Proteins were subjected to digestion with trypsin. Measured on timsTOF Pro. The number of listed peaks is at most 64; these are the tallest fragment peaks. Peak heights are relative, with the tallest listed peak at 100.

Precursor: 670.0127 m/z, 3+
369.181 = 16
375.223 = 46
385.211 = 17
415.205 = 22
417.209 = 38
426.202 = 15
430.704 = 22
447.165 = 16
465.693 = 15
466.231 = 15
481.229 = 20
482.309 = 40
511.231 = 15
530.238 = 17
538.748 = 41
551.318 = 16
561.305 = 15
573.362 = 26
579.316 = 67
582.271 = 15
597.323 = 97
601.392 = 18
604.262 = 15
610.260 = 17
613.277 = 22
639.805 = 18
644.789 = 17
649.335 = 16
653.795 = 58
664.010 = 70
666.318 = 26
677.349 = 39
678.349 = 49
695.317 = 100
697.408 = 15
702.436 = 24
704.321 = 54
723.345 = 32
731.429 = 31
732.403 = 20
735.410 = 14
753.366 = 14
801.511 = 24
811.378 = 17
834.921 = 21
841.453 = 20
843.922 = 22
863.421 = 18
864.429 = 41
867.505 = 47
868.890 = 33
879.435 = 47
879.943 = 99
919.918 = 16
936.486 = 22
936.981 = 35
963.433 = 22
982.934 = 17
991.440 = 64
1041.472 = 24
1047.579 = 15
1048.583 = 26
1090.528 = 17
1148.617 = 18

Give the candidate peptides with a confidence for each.
HLASQEGHTDMVTLLLDK
Match confidence: very high
Could also be: none

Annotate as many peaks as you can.
375.223 -> y3 | 430.704 -> b8++ | 481.229 -> b9++ | 530.238 -> b10-NH3++ | 538.748 -> b10++ | 601.392 -> y5 | 604.262 -> b11++ | 644.789 -> b12-H2O++ | 653.795 -> b12++ | 664.010 -> precursor-H2O+++ | 666.318 -> b6 | 695.317 -> b13-H2O++ | 702.436 -> y6 | 704.321 -> b13++ | 723.345 -> b7 | 801.511 -> y7 | 834.921 -> y15-H2O++ | 843.922 -> y15++ | 879.435 -> y16++ | 879.943 -> y16++ M+1 | 1047.579 -> y9 | 1148.617 -> y10

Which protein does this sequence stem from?
Ankyrin-2 (ANK2, Q01484), residues 667 to 684.

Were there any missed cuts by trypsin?
No site was missed.

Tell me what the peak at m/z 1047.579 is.
m/z 1047.579 is labelled y9, which refers to the last 9 residues (DMVTLLLDK), charge 1+.

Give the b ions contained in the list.
b6, b7, b8, b9, b10, b11, b12 and b13.